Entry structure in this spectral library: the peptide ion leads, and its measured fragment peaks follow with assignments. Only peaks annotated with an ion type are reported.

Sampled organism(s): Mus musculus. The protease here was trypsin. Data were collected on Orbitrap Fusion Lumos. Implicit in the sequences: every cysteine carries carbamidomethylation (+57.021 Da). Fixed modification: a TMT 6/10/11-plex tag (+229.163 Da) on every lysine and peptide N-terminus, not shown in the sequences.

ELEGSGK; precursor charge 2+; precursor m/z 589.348
230.171 = 100 intact tag
331.219 = 20 a1
359.214 = 44 b1
376.277 = 24 y1
416.272 = 3 y2-NH3
433.298 = 11 y2
444.303 = 8 a2
472.298 = 15 b2
520.331 = 7 y3
573.345 = 7 a3
577.352 = 25 y4
580.341 = 12 parent-H2O++
601.341 = 23 b3
658.362 = 8 b4
688.385 = 3 y5-H2O
706.395 = 15 y5
717.399 = 5 a5
745.395 = 5 b5
802.418 = 6 b6
819.479 = 19 y6
Estimated probability: 0.99

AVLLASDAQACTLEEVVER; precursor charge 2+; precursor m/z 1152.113
175.119 = 33 y1
200.103 = 12 int(AQ)
213.160 = 5 int(VL)
215.139 = 6 int(TL)
230.171 = 81 intact tag
259.092 = 7 int(EE)
273.213 = 33 a1
274.104 = 8 int(ASD)
287.135 = 6 y2-NH3
301.208 = 95 b1
372.281 = 27 a2
400.276 = 100 b2
485.366 = 10 a3
502.300 = 16 y4
513.361 = 61 b3
626.445 = 31 b4
631.341 = 18 y5
697.482 = 14 b5
899.540 = 14 b7
1404.677 = 18 y12
1677.772 = 6 y15
1678.772 = 11 y15 13C
Estimated probability: 0.99

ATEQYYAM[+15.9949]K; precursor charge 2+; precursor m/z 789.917
136.076 = 7 immonium Y
230.171 = 100 intact tag
273.213 = 20 a1
301.208 = 20 b1
359.157 = 4 int(TEQ)
374.260 = 4 a2
376.277 = 26 y1
402.256 = 13 b2
459.314 = 18 y2-CH4SO
503.304 = 10 a3
530.352 = 19 y3-CH4SO
531.299 = 29 b3
631.363 = 9 a4
659.358 = 34 b4
693.414 = 12 y4-CH4SO
757.918 = 22 parent-CH4SO++
794.426 = 19 a5
822.422 = 23 b5
856.479 = 9 y5-CH4SO
957.489 = 14 a6
984.535 = 6 y6-CH4SO
985.484 = 15 b6
1056.523 = 8 b7
1113.581 = 3 y7-CH4SO
1139.564 = 5 b8-CH4SO
1214.630 = 3 y8-CH4SO
Estimated probability: 0.99

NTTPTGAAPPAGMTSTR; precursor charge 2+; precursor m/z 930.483
175.119 = 32 y1
230.171 = 100 intact tag
327.168 = 19 int(PTGA)
344.213 = 81 b1
398.204 = 19 int(PTGAA)
417.266 = 49 a2
445.262 = 65 b2
518.314 = 37 a3
546.308 = 60 b3
801.430 = 23 b6
872.469 = 30 b7
900.426 = 58 y9-NH3
917.452 = 50 y9
1059.519 = 22 y11
1116.544 = 19 y12
1314.646 = 77 y14
Estimated probability: 0.99

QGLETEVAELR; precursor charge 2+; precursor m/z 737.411
157.109 = 6 y1-H2O
158.093 = 25 y1-NH3
171.113 = 9 int(GL)
175.119 = 100 y1
201.087 = 12 int(AE)
213.087 = 9 int(ET-H2O)
230.171 = 88 intact tag
231.098 = 6 int(ET)
271.177 = 21 y2-NH3
288.203 = 94 y2
300.156 = 12 int(GLE)
330.234 = 42 a1
358.229 = 49 b1
387.256 = 5 a2
401.203 = 7 int(GLET)
415.251 = 24 b2
471.256 = 5 y4-NH3
488.284 = 10 y4
500.340 = 15 a3
528.335 = 26 b3
587.352 = 27 y5
629.381 = 6 a4
657.378 = 37 b4
716.394 = 5 y6
728.897 = 9 parent-NH3++
730.431 = 6 a5
740.415 = 9 b5-H2O
758.424 = 29 b5
817.442 = 22 y7
859.472 = 16 a6
869.456 = 8 b6-H2O
887.467 = 87 b6
946.484 = 12 y8
986.536 = 28 b7
1057.573 = 19 b8
1116.589 = 35 y10
1186.614 = 20 b9
Estimated probability: 0.99